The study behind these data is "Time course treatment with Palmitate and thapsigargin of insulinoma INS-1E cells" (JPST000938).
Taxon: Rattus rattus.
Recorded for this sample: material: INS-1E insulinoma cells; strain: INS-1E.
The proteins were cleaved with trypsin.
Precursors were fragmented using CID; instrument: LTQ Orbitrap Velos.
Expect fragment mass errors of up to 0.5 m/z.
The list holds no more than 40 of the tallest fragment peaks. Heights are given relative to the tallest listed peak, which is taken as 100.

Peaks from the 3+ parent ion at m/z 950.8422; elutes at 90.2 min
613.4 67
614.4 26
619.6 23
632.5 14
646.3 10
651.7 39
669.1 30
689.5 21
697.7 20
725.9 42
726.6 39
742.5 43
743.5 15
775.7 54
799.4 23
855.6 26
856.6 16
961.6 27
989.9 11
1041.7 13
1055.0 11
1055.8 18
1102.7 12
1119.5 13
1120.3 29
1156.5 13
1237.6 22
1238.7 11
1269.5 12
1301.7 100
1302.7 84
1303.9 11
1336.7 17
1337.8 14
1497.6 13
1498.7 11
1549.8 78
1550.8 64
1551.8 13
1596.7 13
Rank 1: [iTRAQ8plex]-NNIDSIFEVGGVPYSVLEPVLER
Reliability: good, 90%
Not ruled out: none
Modified residues: an iTRAQ 8-plex tag on the N-terminus; Formula: C122[13C]7H204N31[15N]O40; Precursor mass error: -2.5 ppm; Bond coverage: 10 of 22; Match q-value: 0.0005; Source protein: Elongin-A (Eloa, Q63187); Location: 560-582; Stretches of unproven order: N1-I3, D4-I6, F7-E8, P13-Y14, S15-V16, P19-R23
Identified fragments: 613.4 (y5), 614.4 (y5 isotope), 646.3 (b3), 651.7 (y11^2+), 669.1 (b9^2+), 725.9 (b11^2+), 742.5 (y6), 743.5 (y6 isotope), 775.7 (b12^2+), 855.6 (y7), 856.6 (y7 isotope), 961.6 (b6), 1041.7 (y9), 1055.0 (b17^2+), 1119.5 (b18^2+), 1237.6 (b8), 1238.7 (b8 isotope), 1301.7 (y11), 1302.7 (y11 isotope), 1336.7 (b9), 1337.8 (b9 isotope), 1549.8 (b12), 1550.8 (b12 isotope)